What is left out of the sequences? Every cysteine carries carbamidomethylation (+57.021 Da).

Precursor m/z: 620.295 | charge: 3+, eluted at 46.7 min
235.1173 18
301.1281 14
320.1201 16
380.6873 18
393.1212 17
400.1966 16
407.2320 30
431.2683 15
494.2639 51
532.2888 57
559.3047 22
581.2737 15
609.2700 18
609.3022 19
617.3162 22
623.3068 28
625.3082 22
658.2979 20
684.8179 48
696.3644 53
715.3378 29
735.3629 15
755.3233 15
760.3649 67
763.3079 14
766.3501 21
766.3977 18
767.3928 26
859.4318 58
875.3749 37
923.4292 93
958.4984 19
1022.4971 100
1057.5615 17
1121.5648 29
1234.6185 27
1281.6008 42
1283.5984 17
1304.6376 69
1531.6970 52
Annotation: {"301.1281": "int(YH)", "380.6873": "y6^2", "400.1966": "int(VYH)", "407.2320": "y3", "494.2639": "y4", "559.3047": "y5-CH4SO", "623.3068": "y5", "684.8179": "y11^2", "696.3644": "y6-CH4SO", "760.3649": "y6", "766.3501": "y12^2", "859.4318": "y7-CH4SO", "923.4292": "y7", "958.4984": "y8-CH4SO", "1022.4971": "y8", "1057.5615": "y9-CH4SO", "1121.5648": "y9", "1281.6008": "y10", "1304.6376": "y11-CH4SO", "1531.6970": "y12"}
Potential peptides:
1. EVVYSCVVYHESM[Oxidation]IK: 0.99
Modifications: oxidation on M13
Formula: C82H127N19O26S2
Theoretical neutral mass: 1857.8641 Da
Intensity explained: 66%
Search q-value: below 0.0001
Order not shown by the fragments: E1-V3, M13-K15

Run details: Enzyme: trypsin. Mass spectrometer used: timsTOF Pro.